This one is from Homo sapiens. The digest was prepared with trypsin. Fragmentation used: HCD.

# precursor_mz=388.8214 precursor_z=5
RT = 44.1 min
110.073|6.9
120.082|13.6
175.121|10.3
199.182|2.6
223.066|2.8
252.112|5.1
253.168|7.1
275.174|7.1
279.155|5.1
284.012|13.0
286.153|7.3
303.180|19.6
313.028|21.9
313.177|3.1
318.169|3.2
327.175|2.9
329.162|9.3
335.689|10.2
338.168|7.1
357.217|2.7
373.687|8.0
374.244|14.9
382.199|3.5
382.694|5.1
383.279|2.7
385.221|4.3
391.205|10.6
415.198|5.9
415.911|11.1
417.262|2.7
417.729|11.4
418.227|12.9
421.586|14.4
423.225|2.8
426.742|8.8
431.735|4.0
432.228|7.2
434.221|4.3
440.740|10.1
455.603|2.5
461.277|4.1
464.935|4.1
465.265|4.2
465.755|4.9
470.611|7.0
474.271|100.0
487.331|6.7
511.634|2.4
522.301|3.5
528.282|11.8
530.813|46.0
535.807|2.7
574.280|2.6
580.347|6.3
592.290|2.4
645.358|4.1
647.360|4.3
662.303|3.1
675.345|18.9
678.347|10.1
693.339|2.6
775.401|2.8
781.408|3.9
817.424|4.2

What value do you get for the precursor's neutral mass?
First m/z − 1.00728, then × 5: 1939.071 Da.

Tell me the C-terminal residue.
R, that is, arginine.

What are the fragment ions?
{"y1 +R": 175.121, "y2 +Q": 303.180, "y3 +M": 434.221, "y5 +FP": 678.347, "y6++ +R": 417.729, "y7++ +I": 474.271, "y8++ +L": 530.813, "y9++ +V": 580.347, "b2 +HN": 252.112, "b6++": 327.175, "b7 +Q": 781.408, "b7++": 391.205, "b8++ +V": 440.740, "b11+++ +LIR": 421.586, "b12+++ +F": 470.611, "y2-NH3": 286.153, "y6-NH3": 817.424, "y7-NH3++": 465.755, "y8-NH3++": 522.301, "b6-H2O++": 318.169, "b7-H2O++": 382.199, "b7-NH3++": 382.694, "b8-H2O++": 431.735, "b8-NH3++": 432.228, "p-H2O^5": 385.221, "int(LIR)": 383.279, "int(IRF)": 417.262, "immonium H": 110.073, "immonium F": 120.082}

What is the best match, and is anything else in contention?
HNKTTAQVLIRFPMQR [high, 99%]

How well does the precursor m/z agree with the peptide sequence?
Calculated m/z 388.8188 implies an error of +6.8 ppm.

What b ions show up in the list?
b2, b6, b7, b8, b11 and b12.

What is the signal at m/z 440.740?
Ion b8++ is the peak at m/z 440.740: the first 8 residues (HNKTTAQV), charge 2+.